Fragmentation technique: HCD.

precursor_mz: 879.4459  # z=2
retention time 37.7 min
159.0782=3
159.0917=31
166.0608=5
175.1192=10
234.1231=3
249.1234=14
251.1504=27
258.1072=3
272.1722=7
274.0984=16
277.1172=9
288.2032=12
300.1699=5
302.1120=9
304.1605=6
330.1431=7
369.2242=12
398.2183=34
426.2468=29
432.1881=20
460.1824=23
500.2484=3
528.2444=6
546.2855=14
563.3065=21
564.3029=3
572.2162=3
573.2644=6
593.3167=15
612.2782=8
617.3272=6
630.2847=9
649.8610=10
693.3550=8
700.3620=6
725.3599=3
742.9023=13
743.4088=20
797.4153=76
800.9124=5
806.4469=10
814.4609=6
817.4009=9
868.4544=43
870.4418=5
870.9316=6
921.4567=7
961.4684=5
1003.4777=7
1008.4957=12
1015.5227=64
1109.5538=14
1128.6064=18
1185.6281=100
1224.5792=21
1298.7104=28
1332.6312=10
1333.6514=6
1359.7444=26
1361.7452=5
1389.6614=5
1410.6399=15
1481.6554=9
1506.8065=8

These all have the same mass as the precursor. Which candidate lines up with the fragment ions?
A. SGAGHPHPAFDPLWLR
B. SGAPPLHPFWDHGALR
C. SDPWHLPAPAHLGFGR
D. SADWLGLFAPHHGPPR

D. Matched b and y ions: 2 for A, 2 for B, 1 for C and 23 for D.

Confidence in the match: 99%
Annotation: 1185.6281 y(11), 797.4153 y(7), 1015.5227 y(9), 868.4544 y(8), 159.0917 imm. W, 426.2468 y(4), 1298.7104 y(12), 460.1824 b(4), 563.3065 y(5), 432.1881 a(4), 743.4088 y(13)²⁺ M+1, 1128.6064 y(10), 274.0984 b(3), 593.3167 y(11)²⁺, 546.2855 y(5)-NH3, 742.9023 y(13)²⁺, 369.2242 y(3), 649.8610 y(12)²⁺, 175.1192 y(1), 1332.6312 b(12), 302.1120 DW internal, 630.2847 b(6), 612.2782 b(6)-H2O, 272.1722 y(2), 700.3620 y(6), 573.2644 b(5), 870.9316 p-NH3²⁺, 961.4684 b(9), 1389.6614 b(13), 870.4418 p-H2O²⁺, 300.1699 WL internal, 159.0782 b(2), 725.3599 b(7)-H2O